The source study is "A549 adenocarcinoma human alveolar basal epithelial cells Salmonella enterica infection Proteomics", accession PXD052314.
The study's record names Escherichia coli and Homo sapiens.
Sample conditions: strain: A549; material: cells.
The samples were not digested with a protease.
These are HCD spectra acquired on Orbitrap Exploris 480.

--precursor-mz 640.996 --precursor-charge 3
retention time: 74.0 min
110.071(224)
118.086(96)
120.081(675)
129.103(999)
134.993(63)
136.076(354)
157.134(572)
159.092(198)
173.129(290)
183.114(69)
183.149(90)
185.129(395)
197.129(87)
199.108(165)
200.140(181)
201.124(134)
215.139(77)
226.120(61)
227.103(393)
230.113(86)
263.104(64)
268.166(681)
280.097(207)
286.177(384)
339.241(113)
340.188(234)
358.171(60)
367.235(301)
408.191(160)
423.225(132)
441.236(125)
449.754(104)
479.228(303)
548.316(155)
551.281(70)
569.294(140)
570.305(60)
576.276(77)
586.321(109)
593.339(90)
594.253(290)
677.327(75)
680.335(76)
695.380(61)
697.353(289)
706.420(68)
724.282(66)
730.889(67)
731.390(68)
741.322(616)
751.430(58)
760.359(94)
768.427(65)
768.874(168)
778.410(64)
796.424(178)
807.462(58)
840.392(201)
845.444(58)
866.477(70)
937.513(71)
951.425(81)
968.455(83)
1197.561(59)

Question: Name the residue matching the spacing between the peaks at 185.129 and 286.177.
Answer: The match is threonine (T): gap 101.048, residue mass 101.048.

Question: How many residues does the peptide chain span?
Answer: 17 residues long.

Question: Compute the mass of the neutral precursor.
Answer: Applying (m/z − 1.00728) × 3 yields 1919.966 Da.

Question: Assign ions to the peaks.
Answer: 120.08 -> immonium F; 157.13 -> a2; 173.13 -> internal TV-CO; 183.11 -> internal TV-H2O; 185.13 -> b2; 197.13 -> internal VP; 199.11 -> internal PE-CO; 200.14 -> internal AK; 201.12 -> internal TV; 215.14 -> internal LT; 227.10 -> internal PE; 230.11 -> internal TQ; 263.10 -> internal FD; 268.17 -> b3-H2O; 280.10 -> y2; 286.18 -> b3; 340.19 -> internal PEL; 358.17 -> internal TQQ; 367.24 -> b4-H2O; 408.19 -> y3; 441.24 -> internal PELT; 479.23 -> y4; 569.29 -> internal PELTQ; 594.25 -> y5; 677.33 -> y6-CH4SO; 697.35 -> internal PELTQQ; 706.42 -> b7-H2O; 741.32 -> y6; 760.36 -> y13-NH3++; 768.87 -> y13++; 807.46 -> b8-H2O; 840.39 -> y7; 951.43 -> y8-NH3; 968.46 -> y8; 1197.56 -> y10

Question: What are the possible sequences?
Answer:
#1 ALTVPELTQQVFDAKNM[Oxidation] [very high]